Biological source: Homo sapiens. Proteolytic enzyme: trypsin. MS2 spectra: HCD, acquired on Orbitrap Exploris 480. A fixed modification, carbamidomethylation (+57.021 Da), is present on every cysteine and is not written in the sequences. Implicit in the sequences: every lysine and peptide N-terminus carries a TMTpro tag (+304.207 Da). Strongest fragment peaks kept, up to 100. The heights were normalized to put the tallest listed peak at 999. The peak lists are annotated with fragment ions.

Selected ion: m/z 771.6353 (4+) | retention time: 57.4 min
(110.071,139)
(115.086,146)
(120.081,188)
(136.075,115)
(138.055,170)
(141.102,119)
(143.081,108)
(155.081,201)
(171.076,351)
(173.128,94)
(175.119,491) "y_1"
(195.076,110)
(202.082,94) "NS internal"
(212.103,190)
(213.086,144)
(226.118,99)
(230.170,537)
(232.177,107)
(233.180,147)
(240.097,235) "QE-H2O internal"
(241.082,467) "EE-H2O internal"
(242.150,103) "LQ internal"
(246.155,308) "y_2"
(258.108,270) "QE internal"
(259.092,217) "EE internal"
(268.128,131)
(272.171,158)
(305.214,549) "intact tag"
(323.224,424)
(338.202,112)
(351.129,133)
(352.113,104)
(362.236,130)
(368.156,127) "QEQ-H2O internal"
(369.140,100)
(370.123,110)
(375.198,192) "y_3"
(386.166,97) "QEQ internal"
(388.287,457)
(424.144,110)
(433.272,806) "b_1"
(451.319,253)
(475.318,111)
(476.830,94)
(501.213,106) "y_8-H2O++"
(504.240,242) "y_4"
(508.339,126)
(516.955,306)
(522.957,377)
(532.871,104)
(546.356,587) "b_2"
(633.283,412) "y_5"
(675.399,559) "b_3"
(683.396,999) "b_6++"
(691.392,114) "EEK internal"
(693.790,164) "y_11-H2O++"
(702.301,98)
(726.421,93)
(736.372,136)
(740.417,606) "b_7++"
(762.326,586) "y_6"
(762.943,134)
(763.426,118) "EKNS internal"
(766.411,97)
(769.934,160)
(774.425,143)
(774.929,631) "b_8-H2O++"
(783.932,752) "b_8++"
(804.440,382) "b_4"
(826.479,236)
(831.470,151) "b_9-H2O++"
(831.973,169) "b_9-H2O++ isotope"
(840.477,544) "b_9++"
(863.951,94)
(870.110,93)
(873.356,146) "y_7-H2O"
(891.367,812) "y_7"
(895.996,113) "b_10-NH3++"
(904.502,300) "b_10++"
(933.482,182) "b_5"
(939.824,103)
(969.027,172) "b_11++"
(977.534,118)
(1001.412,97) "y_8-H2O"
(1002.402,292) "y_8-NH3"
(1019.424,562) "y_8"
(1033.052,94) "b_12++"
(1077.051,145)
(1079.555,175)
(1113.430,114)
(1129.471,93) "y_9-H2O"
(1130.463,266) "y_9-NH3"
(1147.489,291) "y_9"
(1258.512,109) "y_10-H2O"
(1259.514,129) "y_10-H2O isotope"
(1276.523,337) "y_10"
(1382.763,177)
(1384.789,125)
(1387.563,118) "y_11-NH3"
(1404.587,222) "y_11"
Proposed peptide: QLEEEKNSLQEQQEEEEEAR
P(correct): 99%
Elemental formula: C115[13C]14H209N31[15N]4O51
Monoisotopic mass: 3082.5188 Da
Precursor mass error: -2.2 ppm
Intensity explained: 64%
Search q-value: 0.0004
Taxon: Homo sapiens
Residues the ladder does not order: none